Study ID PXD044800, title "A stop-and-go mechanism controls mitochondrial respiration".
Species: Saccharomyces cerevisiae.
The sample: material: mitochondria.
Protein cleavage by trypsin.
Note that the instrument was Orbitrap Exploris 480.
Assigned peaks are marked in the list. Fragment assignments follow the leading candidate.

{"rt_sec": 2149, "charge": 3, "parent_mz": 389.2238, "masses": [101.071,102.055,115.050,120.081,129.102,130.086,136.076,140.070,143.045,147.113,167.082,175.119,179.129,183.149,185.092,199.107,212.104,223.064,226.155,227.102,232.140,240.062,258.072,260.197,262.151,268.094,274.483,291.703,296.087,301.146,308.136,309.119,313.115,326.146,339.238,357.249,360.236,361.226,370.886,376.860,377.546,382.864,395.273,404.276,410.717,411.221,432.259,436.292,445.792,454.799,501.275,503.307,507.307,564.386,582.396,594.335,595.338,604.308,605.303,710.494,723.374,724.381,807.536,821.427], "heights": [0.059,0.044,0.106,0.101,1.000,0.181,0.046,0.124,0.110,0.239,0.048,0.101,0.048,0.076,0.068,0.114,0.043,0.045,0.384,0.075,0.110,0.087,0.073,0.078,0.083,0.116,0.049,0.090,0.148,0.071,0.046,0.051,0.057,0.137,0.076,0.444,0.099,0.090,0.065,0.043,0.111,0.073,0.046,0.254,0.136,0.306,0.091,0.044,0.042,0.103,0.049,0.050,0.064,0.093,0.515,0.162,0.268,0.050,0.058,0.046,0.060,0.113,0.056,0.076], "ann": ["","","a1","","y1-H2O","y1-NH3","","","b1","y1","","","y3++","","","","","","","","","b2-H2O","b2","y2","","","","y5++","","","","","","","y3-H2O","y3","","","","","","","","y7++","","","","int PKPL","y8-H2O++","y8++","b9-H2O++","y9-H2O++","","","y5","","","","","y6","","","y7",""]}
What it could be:
#1 [Formyl]-NDTPKPKPLK (0.85)
PTMs: formylation on the N-terminus
Mass error: -0.6 ppm
Matched intensity: 47%
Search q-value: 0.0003
Organism: Saccharomyces cerevisiae
Stretches of unproven order: P6-K7